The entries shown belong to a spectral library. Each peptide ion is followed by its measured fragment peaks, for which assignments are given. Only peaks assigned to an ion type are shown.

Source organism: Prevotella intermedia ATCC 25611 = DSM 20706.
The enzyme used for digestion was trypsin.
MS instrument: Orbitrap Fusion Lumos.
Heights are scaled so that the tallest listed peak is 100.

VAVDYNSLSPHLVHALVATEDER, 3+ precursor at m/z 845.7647
(110.071,9) "Imm-H",
(136.076,20) "Imm-Y",
(143.118,51) "a(2)",
(171.113,95) "b(2)",
(175.119,18) "y(1)",
(202.082,6) "NS internal",
(215.102,10) "VD internal",
(235.119,25) "PH internal",
(251.103,15) "DY-CO internal",
(251.150,7) "HL internal",
(270.181,11) "b(3)",
(278.114,10) "YN internal",
(279.098,10) "DY internal",
(286.140,23) "AVD internal",
(304.162,95) "y(2)",
(322.151,7) "SPH internal",
(348.203,11) "PHL internal",
(350.219,5) "HLV internal",
(378.166,15) "VDY internal",
(385.209,20) "b(4)",
(393.141,7) "DYN internal",
(419.189,9) "y(3)",
(435.235,7) "LSPH internal",
(447.272,11) "PHLV internal",
(449.204,14) "AVDY internal",
(480.173,6) "DYNS internal",
(548.233,7) "y(4)",
(570.786,8) "y(10) 2+",
(584.331,7) "PHLVH internal",
(649.279,16) "y(5)",
(655.367,7) "PHLVHA internal",
(720.317,43) "y(6)",
(745.392,29) "y(13) 2+",
(793.918,74) "y(14) 2+",
(819.385,42) "y(7)",
(828.427,7) "y(15)-H2O 2+",
(837.433,31) "y(15) 2+",
(893.977,17) "y(16) 2+",
(932.468,46) "y(8)",
(937.492,31) "y(17) 2+",
(994.514,44) "y(18) 2+",
(1003.506,58) "y(9)",
(1067.535,10) "y(19)-NH3 2+",
(1076.045,32) "y(19) 2+",
(1124.551,6) "y(20)-H2O 2+",
(1125.050,17) "y(20)-NH3 2+",
(1133.559,41) "y(20) 2+",
(1140.565,100) "y(10)",
(1183.092,15) "y(21) 2+",
(1183.593,25) "y(21) 2+ isotope",
(1218.611,6) "y(22) 2+",
(1239.633,60) "y(11)",
(1352.716,29) "y(12)",
(1489.775,9) "y(13)",
(1586.828,27) "y(14)",
(1673.859,9) "y(15)"
P(correct): 0.99

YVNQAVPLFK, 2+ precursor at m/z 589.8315
(86.096,2) "Imm-L/I",
(87.055,2) "Imm-N",
(120.080,3) "Imm-F",
(129.102,3) "y(1)-H2O",
(130.086,3) "y(1)-NH3",
(136.075,58) "Imm-Y",
(147.113,7) "y(1)",
(183.149,2) "PL-CO internal",
(211.144,5) "PL internal",
(214.118,2) "VN internal",
(235.144,79) "a(2)",
(243.109,17) "NQ internal",
(263.139,19) "b(2)",
(276.170,3) "y(2)-H2O",
(294.181,17) "y(2)",
(299.171,1) "QAV internal",
(314.146,16) "NQA internal",
(342.178,1) "VNQ internal",
(358.212,6) "PLF internal",
(360.155,2) "b(3)-NH3",
(377.182,7) "b(3)",
(381.249,1) "AVPL internal",
(407.265,4) "y(3)",
(413.214,9) "VNQA internal",
(458.766,2) "y(8) 2+",
(486.308,3) "y(4)-H2O",
(504.318,100) "y(4)",
(505.241,2) "b(4)",
(559.251,2) "b(5)-NH3",
(576.278,4) "b(5)",
(603.386,19) "y(5)",
(674.423,27) "y(6)",
(675.342,2) "b(6)",
(785.454,6) "y(7)-NH3",
(802.481,9) "y(7)",
(899.498,6) "y(8)-NH3",
(916.524,35) "y(8)",
(998.565,2) "y(9)-NH3",
(1015.592,3) "y(9)"
P(correct): 0.99

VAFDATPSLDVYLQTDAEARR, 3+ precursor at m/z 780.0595
(120.080,38) "Imm-F",
(136.075,41) "Imm-Y",
(143.117,13) "a(2)",
(171.113,20) "b(2)",
(175.118,35) "y(1)",
(334.138,11) "AFD internal",
(602.339,16) "y(5)",
(661.346,28) "y(11) 2+",
(718.867,9) "y(12) 2+",
(867.443,100) "y(15) 2+",
(917.968,24) "y(16) 2+",
(953.484,39) "y(17) 2+",
(1011.001,31) "y(18) 2+",
(1084.528,25) "y(19) 2+",
(1120.057,10) "y(20) 2+"
P(correct): 0.99

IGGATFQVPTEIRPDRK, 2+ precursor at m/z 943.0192
(228.134,10) "b(3)",
(271.177,7) "a(4)",
(276.133,7) "FQ internal",
(287.135,8) "GGAT internal",
(299.171,8) "b(4)",
(303.214,60) "y(2)",
(377.182,9) "TFQ internal",
(382.208,9) "b(5)-H2O",
(482.272,8) "IRPD internal",
(515.293,17) "y(4)",
(529.277,11) "b(6)-H2O",
(556.313,12) "y(9) 2+",
(675.346,12) "b(7)",
(756.400,11) "b(8)-H2O",
(774.413,20) "b(8)",
(784.477,23) "y(6)",
(793.927,7) "y(13) 2+",
(869.965,29) "b(16) 2+",
(877.968,7) "y(16)-NH3 2+",
(886.475,8) "y(16) 2+",
(934.011,70) "prec-H2O 2+",
(934.510,100) "prec-NH3 2+",
(1093.609,10) "y(9)-H2O",
(1094.595,67) "y(9)-NH3",
(1101.555,7) "b(11)",
(1111.621,37) "y(9)",
(1193.661,18) "y(10)-NH3",
(1210.679,9) "y(10)",
(1321.708,9) "y(11)-NH3",
(1338.746,7) "y(11)",
(1339.744,7) "y(11) isotope",
(1370.737,11) "b(13)",
(1371.743,13) "b(13) isotope",
(1468.791,8) "y(12)-NH3",
(1485.801,7) "y(12)",
(1582.818,55) "b(15)"
P(correct): 0.99